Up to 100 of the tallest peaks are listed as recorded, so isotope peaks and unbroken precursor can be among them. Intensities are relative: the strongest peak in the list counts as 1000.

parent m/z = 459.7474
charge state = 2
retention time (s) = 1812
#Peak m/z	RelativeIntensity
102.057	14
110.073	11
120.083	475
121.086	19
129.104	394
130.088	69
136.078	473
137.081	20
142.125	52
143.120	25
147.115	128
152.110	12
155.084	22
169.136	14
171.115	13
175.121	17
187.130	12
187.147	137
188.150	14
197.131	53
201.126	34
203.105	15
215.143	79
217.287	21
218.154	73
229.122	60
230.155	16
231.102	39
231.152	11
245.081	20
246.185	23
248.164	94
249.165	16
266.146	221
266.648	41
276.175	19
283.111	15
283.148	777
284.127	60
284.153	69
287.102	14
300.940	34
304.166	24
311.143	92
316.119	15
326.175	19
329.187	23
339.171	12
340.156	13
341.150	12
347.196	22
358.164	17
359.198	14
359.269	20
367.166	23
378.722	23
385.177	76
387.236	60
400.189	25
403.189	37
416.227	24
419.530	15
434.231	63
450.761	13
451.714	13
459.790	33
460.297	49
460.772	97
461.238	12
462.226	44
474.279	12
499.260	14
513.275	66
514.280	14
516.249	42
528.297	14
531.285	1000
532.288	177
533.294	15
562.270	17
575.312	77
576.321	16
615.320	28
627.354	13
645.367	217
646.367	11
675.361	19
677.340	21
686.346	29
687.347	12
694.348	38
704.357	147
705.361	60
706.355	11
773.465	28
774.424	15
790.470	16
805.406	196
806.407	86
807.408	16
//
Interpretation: ITEIDEAK [very likely, 90%]
Modified residues: none
Mass error: +10.5 ppm
Explained intensity: 25%
Cleavages seen: 7 of 7
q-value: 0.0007
From protein: Transcription termination/antitermination protein NusG (nusG, A0A1D2L4X2)
Protein positions: 144-151
Organism: Brochothrix thermosphacta
Residues whose order the peaks leave open: none
Fragment annotation: immonium E (102.057), y1-H2O (129.104), y1-NH3 (130.088), y1 (147.115), a2 (187.147), a2 13C (188.150), b2-H2O (197.131), y2-NH3 (201.126), b2 (215.143), y2 (218.154), b3-H2O (326.175), y3-H2O (329.187), y3 (347.196), y4 (462.226), y5 (575.312), y5 13C (576.321), y6-H2O (686.346), y6-H2O 13C (687.347), y6 (704.357), y6 13C (705.361), y7 (805.406), y7 13C (806.407), y7 13C2 (807.408)

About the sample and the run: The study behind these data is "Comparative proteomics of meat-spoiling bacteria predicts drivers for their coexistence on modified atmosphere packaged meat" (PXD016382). Recorded for this sample: material: bacterial cells; medium: meat simulation medium; time: exponential growth phase. Enzyme: trypsin. Run on Q Exactive HF-X, fragmented with HCD.